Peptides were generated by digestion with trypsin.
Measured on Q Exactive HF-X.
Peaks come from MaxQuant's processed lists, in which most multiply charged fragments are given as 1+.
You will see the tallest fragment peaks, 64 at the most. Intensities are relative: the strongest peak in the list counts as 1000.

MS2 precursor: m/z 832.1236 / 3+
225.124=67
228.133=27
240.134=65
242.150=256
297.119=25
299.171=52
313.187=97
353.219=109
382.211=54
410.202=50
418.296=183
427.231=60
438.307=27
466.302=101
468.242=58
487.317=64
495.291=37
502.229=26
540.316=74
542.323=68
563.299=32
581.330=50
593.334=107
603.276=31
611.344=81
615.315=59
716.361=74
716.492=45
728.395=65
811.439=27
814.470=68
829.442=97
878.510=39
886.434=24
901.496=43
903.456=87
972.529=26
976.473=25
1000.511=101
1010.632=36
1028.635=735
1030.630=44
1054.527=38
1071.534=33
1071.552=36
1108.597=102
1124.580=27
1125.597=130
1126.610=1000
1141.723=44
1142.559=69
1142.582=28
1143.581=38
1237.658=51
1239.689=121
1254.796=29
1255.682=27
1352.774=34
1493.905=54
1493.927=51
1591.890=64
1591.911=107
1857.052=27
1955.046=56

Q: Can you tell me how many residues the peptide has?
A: The peptide is 24 residues long.

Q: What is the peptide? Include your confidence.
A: LQANLTFDPAALLPGASPK[Label:2H(4)]S[Phospho]PGLK[Label:2H(4)] [very high]

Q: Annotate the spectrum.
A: 225.124 = b2-NH3+, 228.133 = internal NL, 240.134 = internal PAA, 242.150 = b2+, 299.171 = internal ANL, 313.187 = b3+, 353.219 = internal PAAL, 410.202 = b4-NH3+, 418.296 = y4+, 427.231 = b4+, 466.302 = y10-H3PO4++, 487.317 = y5-H3PO4+, 540.316 = b5+, 542.323 = internal PGASPK[Label:2H(4)], 611.344 = y12-H2O++, 716.492 = y7-H3PO4+, 814.470 = y7+, 878.510 = y18-H3PO4++, 886.434 = b8-NH3+, 901.496 = y8+, 903.456 = b8+, 972.529 = y9+, 1000.511 = b9+, 1028.635 = y11-H3PO4+, 1054.527 = b10-NH3+, 1071.552 = b10+, 1108.597 = y11-H2O+, 1124.580 = b11-H2O+, 1126.610 = y11+, 1141.723 = y12-H3PO4+, 1142.582 = b11+, 1143.581 = b11+ isotope, 1237.658 = b12-H2O+, 1239.689 = y12+, 1254.796 = y13-H3PO4+, 1255.682 = b12+, 1352.774 = y13+, 1493.927 = y16-H3PO4+, 1591.911 = y16+, 1857.052 = y19-H3PO4+, 1955.046 = y19+